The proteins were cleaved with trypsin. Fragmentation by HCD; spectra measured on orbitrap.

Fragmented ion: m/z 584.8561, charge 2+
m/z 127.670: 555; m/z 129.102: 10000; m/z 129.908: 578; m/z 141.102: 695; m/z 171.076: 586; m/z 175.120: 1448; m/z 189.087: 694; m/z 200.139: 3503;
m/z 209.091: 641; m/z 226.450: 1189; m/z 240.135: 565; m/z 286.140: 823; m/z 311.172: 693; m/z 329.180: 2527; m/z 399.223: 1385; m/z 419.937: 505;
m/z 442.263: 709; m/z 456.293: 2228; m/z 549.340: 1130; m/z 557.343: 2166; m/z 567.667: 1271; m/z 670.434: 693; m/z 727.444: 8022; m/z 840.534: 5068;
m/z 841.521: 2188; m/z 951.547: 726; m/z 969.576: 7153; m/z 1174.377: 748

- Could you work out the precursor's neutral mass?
  M = (m/z − 1.00728) × 2 = 1167.698 Da.

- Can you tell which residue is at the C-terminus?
  Arginine, i.e. R.

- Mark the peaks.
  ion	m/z
y1 +R	175.12
y4 +PLA	456.29
y5 +T	557.34
y6 +L	670.43
y7 +G	727.44
y8 +L	840.53
y9 +E	969.58
y10(2+) +K	549.34
b2 +AK	200.14
b3 +E	329.18
b4 +L	442.26
b3-H2O	311.17

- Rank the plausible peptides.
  {"AKELGLTPLAR": "very high, 99%"}

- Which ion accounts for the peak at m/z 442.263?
  For m/z 442.263, the assignment is b4: the first 4 residues (AKEL), charge 1+.

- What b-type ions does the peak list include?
  b2, b3 and b4.